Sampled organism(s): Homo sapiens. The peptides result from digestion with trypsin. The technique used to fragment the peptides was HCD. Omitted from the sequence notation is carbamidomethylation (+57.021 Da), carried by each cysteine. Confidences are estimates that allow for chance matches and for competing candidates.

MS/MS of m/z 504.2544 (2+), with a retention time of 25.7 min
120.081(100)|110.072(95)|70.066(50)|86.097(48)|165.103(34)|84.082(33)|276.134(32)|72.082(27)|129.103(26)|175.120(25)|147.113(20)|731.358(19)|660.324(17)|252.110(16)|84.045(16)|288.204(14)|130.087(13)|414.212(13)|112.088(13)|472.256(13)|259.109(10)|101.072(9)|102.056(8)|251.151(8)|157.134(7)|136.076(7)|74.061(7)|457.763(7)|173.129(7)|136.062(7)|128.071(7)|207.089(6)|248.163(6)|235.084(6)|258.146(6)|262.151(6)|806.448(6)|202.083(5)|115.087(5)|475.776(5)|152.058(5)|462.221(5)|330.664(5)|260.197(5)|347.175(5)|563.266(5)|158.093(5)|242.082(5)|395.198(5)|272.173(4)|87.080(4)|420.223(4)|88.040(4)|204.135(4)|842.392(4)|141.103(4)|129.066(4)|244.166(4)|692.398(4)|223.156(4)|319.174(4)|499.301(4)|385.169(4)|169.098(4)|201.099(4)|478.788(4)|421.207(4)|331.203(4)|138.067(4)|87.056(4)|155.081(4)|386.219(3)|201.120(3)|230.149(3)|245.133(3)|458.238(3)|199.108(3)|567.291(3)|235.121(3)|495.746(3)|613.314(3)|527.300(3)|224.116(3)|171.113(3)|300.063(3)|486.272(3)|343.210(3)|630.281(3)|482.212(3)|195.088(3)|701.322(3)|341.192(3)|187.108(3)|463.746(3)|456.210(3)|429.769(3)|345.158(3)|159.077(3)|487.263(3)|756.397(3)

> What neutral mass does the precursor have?
The m/z less the proton mass (1.00728), all multiplied by 2, is 1006.494 Da.

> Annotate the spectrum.
147.113: y1 +K, 248.163: y2 +T, 395.198: y3 +M(+15.99), 756.397: y6 +FTI, 252.110: b2 +HN, 613.314: b5 +FTI, 129.103: y1-H2O, 130.087: y1-NH3, 230.149: y2-H2O, 692.398: y6-CH4SO, 806.448: y7-CH4SO, 235.084: b2-NH3, 482.212: b4-H2O, 224.116: a2, 472.256: p-CH4SO²⁺, 495.746: p-NH3²⁺, 74.061: imm. T, 84.082: imm. K-NH3, 86.097: imm. L/I, 87.056: imm. N, 110.072: imm. H, 120.081: imm. F

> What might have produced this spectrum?
HNFTIM(+15.99)TK
Confidence: 99%
Alternative assignments: none

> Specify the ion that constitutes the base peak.
m/z 120.081 is assigned as imm. F, that is, the immonium ion of phenylalanine.

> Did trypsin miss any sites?
No missed sites.

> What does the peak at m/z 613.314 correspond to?
Assignment for m/z 613.314: b5, i.e. the first 5 residues (HNFTI), charge 1+.